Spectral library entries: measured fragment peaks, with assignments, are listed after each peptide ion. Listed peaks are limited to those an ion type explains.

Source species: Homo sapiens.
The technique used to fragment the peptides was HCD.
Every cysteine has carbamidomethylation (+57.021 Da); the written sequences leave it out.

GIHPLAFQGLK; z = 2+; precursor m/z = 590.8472
110.0722	69	imm(H)
120.0816	4	imm(F)
129.1030	7	y1-H2O
130.0871	7	y1-NH3
143.1185	5	a2
147.1135	8	y1
183.1501	10	int(PL-CO)
211.1452	6	int(PL)
235.1205	9	int(HP)
260.1985	2	y2
276.1359	5	int(FQ)
280.1782	2	a3
282.1825	12	int(PLA)
290.1624	100	b3-H2O
299.1729	3	int(QGL)
308.1731	26	b3
317.2196	9	y3
333.1570	4	int(FQG)
347.1716	2	int(AFQ)
404.1951	2	int(AFQG)
427.2662	5	y4-H2O
428.2527	8	y4-NH3
437.2650	6	y8^2
445.2787	7	y4
505.7946	3	y9^2
557.3116	7	int(PLAFQ)
614.3337	5	int(PLAFQG)
663.3854	19	y6
776.4697	12	y7
856.4971	4	y8-NH3
864.4762	2	b8
873.5234	71	y8
921.5002	5	b9
Posterior probability: 99%